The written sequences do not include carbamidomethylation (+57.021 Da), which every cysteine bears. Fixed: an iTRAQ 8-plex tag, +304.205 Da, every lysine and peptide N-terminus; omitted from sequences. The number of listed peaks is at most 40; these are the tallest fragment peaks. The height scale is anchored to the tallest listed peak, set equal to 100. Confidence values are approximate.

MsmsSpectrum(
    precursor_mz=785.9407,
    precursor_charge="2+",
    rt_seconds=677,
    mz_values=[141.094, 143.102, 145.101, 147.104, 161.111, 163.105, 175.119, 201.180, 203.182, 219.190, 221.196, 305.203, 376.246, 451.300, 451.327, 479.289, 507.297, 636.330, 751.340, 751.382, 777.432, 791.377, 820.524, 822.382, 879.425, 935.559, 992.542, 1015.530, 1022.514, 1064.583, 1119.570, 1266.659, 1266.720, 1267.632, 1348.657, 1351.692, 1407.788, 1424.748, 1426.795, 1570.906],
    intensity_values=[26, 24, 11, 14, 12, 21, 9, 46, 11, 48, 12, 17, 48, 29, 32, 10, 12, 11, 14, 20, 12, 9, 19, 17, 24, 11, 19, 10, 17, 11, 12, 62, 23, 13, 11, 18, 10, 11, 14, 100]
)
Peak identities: 451.327 (y1 +K) | 820.524 (y5) | 935.559 (y6 +D) | 1064.583 (y7 +E) | 376.246 (b1 +A) | 507.297 (b2 +M) | 636.330 (b3 +E) | 822.382 (b5 +DA) | 879.425 (b6 +G) | 479.289 (a2) | 777.432 (parent-NH3++)
Sequence: AMEDAGLQK
Probability: 99%
PTMs: only the fixed ones
Elemental formula: C53[13C]14H115N17[15N]2O21S
Precursor mass error: +1.4 ppm
Intensity explained: 24%
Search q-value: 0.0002
Observed mass: 1569.867 Da
Order not fixed by the main ion series: L7-Q8

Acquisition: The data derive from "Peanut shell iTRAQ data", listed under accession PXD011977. Biological source: Arachis hypogaea. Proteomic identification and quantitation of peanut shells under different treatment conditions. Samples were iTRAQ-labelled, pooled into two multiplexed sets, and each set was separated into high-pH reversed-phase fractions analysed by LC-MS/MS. The sample: run type: fraction series; material: shell; extract: high-pH reversed-phase peptide fraction; itraq channels: mixed treatment conditions. The protein sample was treated with trypsin for digestion. The experiment used TripleTOF 5600 as its mass spectrometer.